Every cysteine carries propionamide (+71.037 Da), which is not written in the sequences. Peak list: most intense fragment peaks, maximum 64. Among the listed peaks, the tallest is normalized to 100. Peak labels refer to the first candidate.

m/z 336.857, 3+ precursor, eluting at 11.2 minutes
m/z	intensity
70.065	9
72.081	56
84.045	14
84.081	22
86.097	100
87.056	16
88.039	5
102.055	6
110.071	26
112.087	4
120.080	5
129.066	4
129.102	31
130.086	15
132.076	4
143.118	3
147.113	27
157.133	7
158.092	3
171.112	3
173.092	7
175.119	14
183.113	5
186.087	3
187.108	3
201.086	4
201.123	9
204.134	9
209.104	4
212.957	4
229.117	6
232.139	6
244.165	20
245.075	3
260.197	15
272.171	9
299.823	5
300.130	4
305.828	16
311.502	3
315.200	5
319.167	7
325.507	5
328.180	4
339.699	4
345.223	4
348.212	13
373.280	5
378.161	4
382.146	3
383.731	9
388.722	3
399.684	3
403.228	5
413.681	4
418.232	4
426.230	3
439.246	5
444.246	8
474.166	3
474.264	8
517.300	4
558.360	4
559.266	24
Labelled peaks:
y1+ +K	147.113
y2+ +L	260.197
y3+ +L	373.280
y5+ +GQ	558.360
y6++ +H	348.212
y7++ +A	383.731
y1-H2O+	129.102
y1-NH3+	130.086
y6-NH3++	339.699
y8-NH3++	439.246
a1+	87.056
imm Q-NH3	84.045
imm K-NH3	84.081
imm L/I	86.097
imm H	110.071
Sequence: NQAHGQLLK
How sure: 99%
Molecular formula: C43H73N15O13
Theoretical neutral mass: 1007.5512 Da
Matched intensity: 47%
Cleavages seen: 6 of 8
Source protein: Glycerol-3-phosphate dehydrogenase [NAD(+)], cytoplasmic (GPD1, Q5EA88)
Observed mass: 1007.549 Da

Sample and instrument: Sample species: Bos taurus. Conditions of this sample: strain: German Holstein; material: kidney cortex and medulla; medium: total mixed ration, 15% crude protein. Protein cleavage by trypsin. The instrument was Q Exactive HF.